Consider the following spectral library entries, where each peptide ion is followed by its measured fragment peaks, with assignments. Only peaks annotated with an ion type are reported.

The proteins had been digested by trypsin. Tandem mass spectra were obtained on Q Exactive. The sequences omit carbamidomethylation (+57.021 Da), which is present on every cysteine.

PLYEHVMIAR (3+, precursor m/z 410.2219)
(157.133, 90) <int(IA-28)>; (158.092, 135) <y1-17>; (175.118, 344) <y1>;
(183.148, 449) <a2>; (185.128, 64) <int(IA)>; (203.120, 28) <int(VM-28)>;
(209.139, 131) <int(HV-28)>; (211.143, 170) <b2>; (217.136, 71) <int(MI-28)>;
(229.130, 146) <y2-17>; (231.115, 61) <int(VM)>; (237.134, 103) <int(HV)>;
(245.129, 66) <int(MI)>; (246.154, 124) <y2>; (249.097, 130) <int(EH-18)>;
(249.158, 247) <int(LY-28)>; (265.117, 91) <int(YE-28)>; (267.107, 119) <int(EH)>;
(277.153, 114) <int(LY)>; (293.112, 50) <int(YE)>; (320.658, 51) <b5^2>;
(342.212, 52) <y3-17>; (348.165, 45) <int(EHV-18)>; (359.238, 316) <y3>;
(363.706, 188) <y6^2>; (366.176, 65) <int(EHV)>; (374.205, 110) <b3>;
(419.219, 66) <y7-18^2>; (428.229, 24) <y7^2>; (430.171, 171) <int(YEH)>;
(473.251, 29) <y4-17>; (475.253, 26) <a4>; (490.278, 999) <y4>;
(503.249, 151) <b4>; (509.756, 63) <y8^2>; (543.254, 47) <int(LYEH)>;
(589.346, 639) <y5>; (612.309, 90) <a5>; (640.304, 161) <b5>;
(726.404, 285) <y6>; (837.432, 23) <y7-18>; (855.445, 208) <y7>
Confidence: very high

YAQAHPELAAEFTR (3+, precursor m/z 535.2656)
(175.118, 186) <y1>; (207.112, 570) <a2>; (235.103, 163) <b2>;
(337.159, 165) <int(QAH)>; (408.197, 183) <int(AQAH)>; (423.232, 170) <y3>;
(552.275, 190) <y4>; (623.309, 274) <y5>; (694.350, 231) <y6>;
(720.855, 70) <y13^2>; (721.360, 84) <y13^2 iso1>; (807.428, 253) <y7>;
(936.475, 78) <y8>; (1033.524, 999) <y9>; (1170.597, 42) <y10>
Confidence: very high